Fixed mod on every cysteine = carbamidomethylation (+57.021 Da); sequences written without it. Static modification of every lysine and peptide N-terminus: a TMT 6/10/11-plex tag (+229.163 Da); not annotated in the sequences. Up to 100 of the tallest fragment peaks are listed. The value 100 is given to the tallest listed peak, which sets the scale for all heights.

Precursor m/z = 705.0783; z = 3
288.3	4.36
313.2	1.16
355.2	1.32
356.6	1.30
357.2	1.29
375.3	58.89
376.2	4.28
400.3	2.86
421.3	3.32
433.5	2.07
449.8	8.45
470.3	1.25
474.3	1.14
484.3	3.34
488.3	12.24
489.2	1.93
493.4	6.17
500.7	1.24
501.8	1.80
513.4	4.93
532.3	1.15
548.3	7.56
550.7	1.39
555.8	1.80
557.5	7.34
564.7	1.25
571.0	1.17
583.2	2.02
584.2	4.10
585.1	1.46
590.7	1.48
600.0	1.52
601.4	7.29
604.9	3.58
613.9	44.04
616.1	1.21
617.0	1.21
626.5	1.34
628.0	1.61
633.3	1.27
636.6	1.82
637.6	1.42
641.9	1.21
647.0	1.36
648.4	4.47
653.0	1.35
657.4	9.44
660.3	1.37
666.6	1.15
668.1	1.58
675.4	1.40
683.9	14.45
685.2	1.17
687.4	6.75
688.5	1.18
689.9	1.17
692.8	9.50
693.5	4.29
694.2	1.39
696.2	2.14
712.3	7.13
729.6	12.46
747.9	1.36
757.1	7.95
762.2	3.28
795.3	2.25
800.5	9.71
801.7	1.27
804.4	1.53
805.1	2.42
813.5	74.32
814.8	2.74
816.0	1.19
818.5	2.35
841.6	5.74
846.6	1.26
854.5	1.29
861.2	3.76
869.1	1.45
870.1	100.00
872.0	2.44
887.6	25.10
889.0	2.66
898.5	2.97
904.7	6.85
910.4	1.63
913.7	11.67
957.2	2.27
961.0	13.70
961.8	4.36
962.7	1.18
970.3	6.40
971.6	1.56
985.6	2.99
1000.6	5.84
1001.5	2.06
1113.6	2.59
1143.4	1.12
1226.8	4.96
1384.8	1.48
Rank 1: AVLAQEGSQLSAQILSLR [confident, 99%]
PTMs: only the fixed ones; Error: +1.2 ppm; Share of listed intensity explained: 78%; Precursor neutral mass: 2112.213 Da; Residues the ladder does not order: A1-V2, A4-E6
Assignments:
288.3,y2+
375.3,y3+
488.3,y4+
601.4,y5+
729.6,y6+
800.5,y7+
887.6,y8+
1000.6,y9+
400.3,b2+
513.4,b3+
841.6,b6+
898.5,b7+
449.8,b7++
985.6,b8+
1113.6,b9+
557.5,b9++
1226.8,b10+
613.9,b10++
657.4,b11++
813.5,b14++
870.1,b15++
913.7,b16++
970.3,b17++
548.3,b9-H2O++
604.9,b10-H2O++
648.4,b11-H2O++
683.9,b12-H2O++
861.2,b15-H2O++
904.7,b16-H2O++
961.0,b17-H2O++
692.8,b12++ or y13-H2O++
376.2,y3+ isotope
489.2,y4+ isotope
1001.5,y9+ isotope

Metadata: The specimen is from Paratrimastix pyriformis. Experimental condition: material: cells; tmt channels: differential centrifugation subcellular fractions (LOPIT). Protease: trypsin. The instrument was Orbitrap Fusion, and the fragmentation method was CID. Fragments were measured at unit resolution, so match them within 0.5 m/z.